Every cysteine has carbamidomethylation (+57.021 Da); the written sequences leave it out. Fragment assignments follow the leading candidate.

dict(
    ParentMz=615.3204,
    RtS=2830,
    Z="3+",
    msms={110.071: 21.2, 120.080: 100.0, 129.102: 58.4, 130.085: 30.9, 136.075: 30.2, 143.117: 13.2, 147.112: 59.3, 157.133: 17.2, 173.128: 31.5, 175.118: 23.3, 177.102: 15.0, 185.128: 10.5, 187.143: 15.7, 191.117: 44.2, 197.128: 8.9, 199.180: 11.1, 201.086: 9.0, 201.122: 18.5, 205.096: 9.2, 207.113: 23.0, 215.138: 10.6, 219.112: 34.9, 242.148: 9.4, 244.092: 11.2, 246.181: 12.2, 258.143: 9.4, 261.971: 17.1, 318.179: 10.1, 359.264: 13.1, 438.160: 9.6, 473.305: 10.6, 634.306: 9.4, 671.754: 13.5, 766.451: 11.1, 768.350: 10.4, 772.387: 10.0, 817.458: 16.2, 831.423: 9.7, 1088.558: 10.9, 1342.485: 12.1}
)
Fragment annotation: 129.102 = y1-H2O; 130.085 = y1-NH3; 147.112 = y1; 244.092 = b2; 246.181 = y2; 359.264 = y3; 768.350 = b7-H2O; 817.458 = y7
Candidate sequences:
1. QDQTLAELQNNMVLVK | 0.90
Mods: none
Elemental formula: C78H134N22O27S
Calculated mass: 1842.9509 Da
Share of listed intensity explained: 26%
Cleavages seen: 5 of 15
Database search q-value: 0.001
Taxon: Homo sapiens
Measured neutral mass: 1842.939 Da
Stretches of unproven order: Q1-D2, Q3-Q9, N10-V13

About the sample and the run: Source organism: Homo sapiens. Sample conditions: strain: A549; material: cell lysate immunoprecipitate; genotype: FGFR3 overexpression; extract: anti-FLAG immunoprecipitation. Protein digestion was performed with trypsin. Measured on Orbitrap Exploris 480 (HCD).